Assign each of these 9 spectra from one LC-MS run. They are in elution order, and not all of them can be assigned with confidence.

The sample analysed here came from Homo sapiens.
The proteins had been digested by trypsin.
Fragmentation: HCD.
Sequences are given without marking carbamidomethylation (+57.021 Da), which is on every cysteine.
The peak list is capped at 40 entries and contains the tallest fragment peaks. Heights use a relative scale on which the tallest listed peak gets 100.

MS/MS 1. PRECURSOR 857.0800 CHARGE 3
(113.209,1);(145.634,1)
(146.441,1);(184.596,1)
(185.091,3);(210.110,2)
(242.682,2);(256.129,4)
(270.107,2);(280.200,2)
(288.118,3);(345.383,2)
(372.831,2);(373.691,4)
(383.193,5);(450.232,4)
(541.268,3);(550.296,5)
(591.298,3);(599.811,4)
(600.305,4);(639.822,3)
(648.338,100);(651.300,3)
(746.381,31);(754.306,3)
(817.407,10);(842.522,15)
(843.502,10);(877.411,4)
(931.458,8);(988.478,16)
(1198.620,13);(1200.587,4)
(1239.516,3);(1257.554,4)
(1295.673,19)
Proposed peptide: EASLGTQEQNQSPPLGNAPQASTSR picked at isotope +1
ID confidence: 90%
Alternative assignments: none close
Modifications: none
Chemical formula: C104H170N34O42
Calculated monoisotopic mass: 2567.2212 Da
Species: Homo sapiens
Neutral mass: 2568.218 Da (M+1 peak)
Fragment matches:
185.091 → internal SP
270.107 → b3-H2O
288.118 → b3
373.691 → y7²⁺
383.193 → b4-H2O
450.232 → y4
541.268 → b6-H2O
550.296 → internal PPLGNA
591.298 → y12-NH3²⁺
599.811 → y12²⁺
639.822 → y13-NH3²⁺
648.338 → y13²⁺
746.381 → y7
817.407 → y8
931.458 → y9
988.478 → y10
1198.620 → y12
1295.673 → y13

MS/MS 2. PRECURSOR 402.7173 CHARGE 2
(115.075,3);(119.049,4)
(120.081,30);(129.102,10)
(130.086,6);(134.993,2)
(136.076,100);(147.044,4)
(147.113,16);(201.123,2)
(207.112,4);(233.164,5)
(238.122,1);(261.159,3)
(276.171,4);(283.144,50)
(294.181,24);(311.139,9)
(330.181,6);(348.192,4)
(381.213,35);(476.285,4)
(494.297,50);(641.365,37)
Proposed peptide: YFISFK
ID confidence: 99%
Alternative assignments: none close
Modifications: none
Chemical formula: C42H57N7O9
Calculated monoisotopic mass: 803.4218 Da
Species: Homo sapiens
Neutral mass: 803.420 Da
Fragment matches:
120.081 → imm(F)
129.102 → y1-H2O
130.086 → y1-NH3
136.076 → imm(Y)
147.113 → y1
201.123 → internal IS
233.164 → internal FI-CO
261.159 → internal FI
276.171 → y2-H2O
283.144 → a2
294.181 → y2
311.139 → b2
330.181 → internal FIS-H2O
348.192 → internal FIS
381.213 → y3
476.285 → y4-H2O
494.297 → y4
641.365 → y5

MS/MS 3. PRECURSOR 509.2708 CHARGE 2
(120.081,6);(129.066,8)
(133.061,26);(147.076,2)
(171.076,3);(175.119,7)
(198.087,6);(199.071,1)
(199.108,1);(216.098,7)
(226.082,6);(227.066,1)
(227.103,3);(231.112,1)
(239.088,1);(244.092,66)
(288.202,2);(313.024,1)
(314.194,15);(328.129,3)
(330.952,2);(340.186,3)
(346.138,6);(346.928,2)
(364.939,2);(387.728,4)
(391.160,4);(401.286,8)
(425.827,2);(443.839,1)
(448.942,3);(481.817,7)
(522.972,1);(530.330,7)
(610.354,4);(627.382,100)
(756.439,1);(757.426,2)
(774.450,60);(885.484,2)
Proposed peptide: N(+0.98)QFPEILR
ID confidence: 75%
Alternative assignments: NQ(+0.98)FPEILR 20%
Species: Homo sapiens
Neutral mass: 1016.527 Da
Fragment matches (top candidate):
120.081 → imm(F)
175.119 → y1
199.108 → internal PE-CO
216.098 → a2
226.082 → b2-H2O
227.066 → b2-NH3
227.103 → internal PE
244.092 → b2
288.202 → y2
314.194 → y5²⁺
340.186 → internal PEI
387.728 → y6²⁺
391.160 → b3
401.286 → y3
530.330 → y4
610.354 → y5-NH3
627.382 → y5
756.439 → y6-H2O
757.426 → y6-NH3
774.450 → y6
885.484 → y7-NH3

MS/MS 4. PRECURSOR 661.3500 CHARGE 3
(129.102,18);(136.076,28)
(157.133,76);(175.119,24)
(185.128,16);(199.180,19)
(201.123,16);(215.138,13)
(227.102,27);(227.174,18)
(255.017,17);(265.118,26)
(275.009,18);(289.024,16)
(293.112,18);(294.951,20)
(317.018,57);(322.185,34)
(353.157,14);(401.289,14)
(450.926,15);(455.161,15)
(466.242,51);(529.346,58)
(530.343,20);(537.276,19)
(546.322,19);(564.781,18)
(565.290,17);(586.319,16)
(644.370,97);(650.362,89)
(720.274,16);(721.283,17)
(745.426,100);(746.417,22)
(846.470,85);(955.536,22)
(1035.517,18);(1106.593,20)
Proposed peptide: ALSQHLPETGTTTDQLLR picked at isotope +1
ID confidence: 90%
Alternative assignments: none close
Modifications: none
Chemical formula: C84H141N25O30
Calculated monoisotopic mass: 1980.0276 Da
Species: Homo sapiens
Neutral mass: 1981.028 Da (M+1 peak)
Fragment matches:
157.133 → a2
175.119 → y1
185.128 → b2
199.180 → internal LL-CO
201.123 → internal LS
227.102 → internal PE
227.174 → internal LL
353.157 → internal SQH
401.289 → y3
466.242 → internal LSQH
529.346 → y4
537.276 → b5
644.370 → y5
650.362 → b6
745.426 → y6
846.470 → y7

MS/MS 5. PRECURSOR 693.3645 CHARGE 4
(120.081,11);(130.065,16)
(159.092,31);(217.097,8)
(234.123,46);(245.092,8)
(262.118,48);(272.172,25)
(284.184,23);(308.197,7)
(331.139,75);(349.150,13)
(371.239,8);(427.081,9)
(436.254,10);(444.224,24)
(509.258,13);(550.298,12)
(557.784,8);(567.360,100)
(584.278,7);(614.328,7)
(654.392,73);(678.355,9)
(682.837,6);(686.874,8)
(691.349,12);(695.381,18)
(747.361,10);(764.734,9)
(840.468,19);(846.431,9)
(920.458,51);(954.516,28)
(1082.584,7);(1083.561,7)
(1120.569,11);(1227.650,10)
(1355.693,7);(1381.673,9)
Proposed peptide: NFSLPDSGARPPAAPPLQNWSPVVPR
ID confidence: 90%
Alternative assignments: none close
Modifications: none
Chemical formula: C126H192N36O35
Calculated monoisotopic mass: 2769.4351 Da
Species: Homo sapiens
Neutral mass: 2769.429 Da
Fragment matches:
120.081 → imm(F)
159.092 → imm(W)
234.123 → a2
245.092 → b2-NH3
262.118 → b2
272.172 → y2
284.184 → y5²⁺
308.197 → internal PPL
331.139 → b3-H2O
349.150 → b3
371.239 → y3
436.254 → internal PPLQ
444.224 → b4-H2O
550.298 → internal PPLQN
567.360 → y5
584.278 → internal PDSGAR
654.392 → y6
682.837 → b14-NH3²⁺
686.874 → y12-NH3²⁺
691.349 → b14²⁺
695.381 → y12²⁺
840.468 → y7
954.516 → y8
1082.584 → y9
1381.673 → b14

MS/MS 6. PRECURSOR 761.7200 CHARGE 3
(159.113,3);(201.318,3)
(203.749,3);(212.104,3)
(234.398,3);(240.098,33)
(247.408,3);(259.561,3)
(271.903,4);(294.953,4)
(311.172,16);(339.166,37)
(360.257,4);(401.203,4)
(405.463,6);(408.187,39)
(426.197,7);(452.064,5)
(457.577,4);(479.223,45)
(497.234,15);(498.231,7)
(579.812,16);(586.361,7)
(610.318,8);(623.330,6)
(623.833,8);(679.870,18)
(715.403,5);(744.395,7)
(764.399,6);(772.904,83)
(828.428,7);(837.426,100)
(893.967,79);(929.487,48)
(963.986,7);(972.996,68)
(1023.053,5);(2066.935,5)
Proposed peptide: (-17.03)-QQVSALEGELSGRTEELAQVR
ID confidence: 99%
Alternative assignments: none close
Modifications: cyclisation to pyroglutamate on the N-terminus
Chemical formula: C95H159N29O36
Calculated monoisotopic mass: 2282.1503 Da
Species: Homo sapiens
Neutral mass: 2282.138 Da
Fragment matches:
212.104 → a2
240.098 → b2
311.172 → a3
339.166 → b3
401.203 → internal SALE
408.187 → b4-H2O
426.197 → b4
479.223 → b5-H2O
497.234 → b5
579.812 → y10²⁺
586.361 → y5
610.318 → b6
623.330 → y11²⁺
623.833 → y11²⁺+i
679.870 → y12²⁺
715.403 → y6
744.395 → y13²⁺
772.904 → y14²⁺
828.428 → y15-H2O²⁺
837.426 → y15²⁺
893.967 → y16²⁺
929.487 → y17²⁺
963.986 → y18-H2O²⁺
972.996 → y18²⁺

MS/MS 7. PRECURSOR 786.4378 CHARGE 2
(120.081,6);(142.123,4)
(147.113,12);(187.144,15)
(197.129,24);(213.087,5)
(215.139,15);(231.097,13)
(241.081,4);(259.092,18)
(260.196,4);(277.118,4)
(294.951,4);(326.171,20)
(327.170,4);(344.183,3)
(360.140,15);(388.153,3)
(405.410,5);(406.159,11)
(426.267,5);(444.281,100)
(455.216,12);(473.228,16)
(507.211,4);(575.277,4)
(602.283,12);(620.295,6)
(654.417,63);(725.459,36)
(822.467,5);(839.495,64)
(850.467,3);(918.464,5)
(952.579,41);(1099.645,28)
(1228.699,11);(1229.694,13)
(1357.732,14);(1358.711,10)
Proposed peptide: LTEEFLNAPLPSIK
ID confidence: 99%
Alternative assignments: none close
Modifications: none
Chemical formula: C73H118N16O22
Calculated monoisotopic mass: 1570.8607 Da
Species: Homo sapiens
Neutral mass: 1570.861 Da
Fragment matches:
120.081 → imm(F)
147.113 → y1
187.144 → a2
197.129 → b2-H2O
213.087 → internal TE-H2O
215.139 → b2
231.097 → internal TE
241.081 → internal EE-H2O
259.092 → internal EE
260.196 → y2
277.118 → internal EF
326.171 → b3-H2O
344.183 → b3
360.140 → internal TEE
388.153 → internal EEF-H2O
406.159 → internal EEF
426.267 → y4-H2O
444.281 → y4
455.216 → b4-H2O
473.228 → b4
507.211 → internal TEEF
602.283 → b5-H2O
620.295 → b5
654.417 → y6
725.459 → y7
822.467 → y8-NH3
839.495 → y8
918.464 → b8
952.579 → y9
1099.645 → y10
1228.699 → y11
1229.694 → y11+i
1357.732 → y12

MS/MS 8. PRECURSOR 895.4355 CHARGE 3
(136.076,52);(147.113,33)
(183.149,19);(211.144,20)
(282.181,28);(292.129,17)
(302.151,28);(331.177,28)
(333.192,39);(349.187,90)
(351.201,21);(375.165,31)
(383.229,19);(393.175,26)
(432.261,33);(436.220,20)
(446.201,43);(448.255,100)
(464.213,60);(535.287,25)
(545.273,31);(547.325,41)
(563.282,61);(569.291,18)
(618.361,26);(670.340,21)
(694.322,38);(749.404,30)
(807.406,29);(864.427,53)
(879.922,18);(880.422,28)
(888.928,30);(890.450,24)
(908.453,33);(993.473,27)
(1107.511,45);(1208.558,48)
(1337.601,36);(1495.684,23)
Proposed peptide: AGYTAVMITPLASAETNEDMAVVW(+15.99)K
ID confidence: 80%
Alternative assignments: AGYTAVMITPLASAETNEDM(+15.99)AVVWK 15%
Species: Homo sapiens
Neutral mass: 2683.285 Da
Fragment matches (top candidate):
136.076 → imm(Y)
147.113 → y1
183.149 → internal PL-CO
211.144 → internal PL
282.181 → internal PLA
292.129 → b3
302.151 → internal VW(+15.99)
331.177 → y2-H2O
349.187 → y2
375.165 → b4-H2O
383.229 → internal TPLA
393.175 → b4
436.220 → a5
446.201 → b5-H2O
448.255 → y3
464.213 → b5
535.287 → a6
545.273 → b6-H2O
547.325 → y4
563.282 → b6
569.291 → internal PLASAE
618.361 → y5
694.322 → b7
749.404 → y6
807.406 → b8
864.427 → y7
879.922 → y16-H2O²⁺
880.422 → y16-NH3²⁺
888.928 → y16²⁺
890.450 → b9-H2O
908.453 → b9
993.473 → y8
1107.511 → y9
1208.558 → y10
1337.601 → y11
1495.684 → y13

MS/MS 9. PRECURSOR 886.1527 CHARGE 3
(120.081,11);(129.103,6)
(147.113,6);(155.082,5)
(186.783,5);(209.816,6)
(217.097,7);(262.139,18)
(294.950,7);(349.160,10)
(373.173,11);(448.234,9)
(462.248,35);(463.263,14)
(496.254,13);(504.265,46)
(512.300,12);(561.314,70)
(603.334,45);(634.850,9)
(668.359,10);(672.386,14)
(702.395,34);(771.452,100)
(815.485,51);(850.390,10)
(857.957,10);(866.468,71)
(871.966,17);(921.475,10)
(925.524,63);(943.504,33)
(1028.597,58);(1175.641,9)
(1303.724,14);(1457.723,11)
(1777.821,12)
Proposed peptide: VPNHLPLPGPPFSFQNVLVVLEDK
ID confidence: 99%
Alternative assignments: none close
Modifications: none
Chemical formula: C126H194N30O33
Calculated monoisotopic mass: 2655.4425 Da
Species: Homo sapiens
Neutral mass: 2655.436 Da
Fragment matches:
120.081 → imm(F)
129.103 → y1-H2O
147.113 → y1
155.082 → internal PG
262.139 → y2
349.160 → internal PNH
373.173 → y3-H2O
448.234 → b4
462.248 → internal PNHL
463.263 → b9²⁺
496.254 → internal PGPPF
504.265 → y4
561.314 → b5
603.334 → y5
668.359 → b13-H2O²⁺
672.386 → internal PNHLPL
702.395 → y6
771.452 → b7
815.485 → y7
857.957 → y15-NH3²⁺
866.468 → y15²⁺
925.524 → b9
943.504 → y17²⁺
1028.597 → y9
1303.724 → y11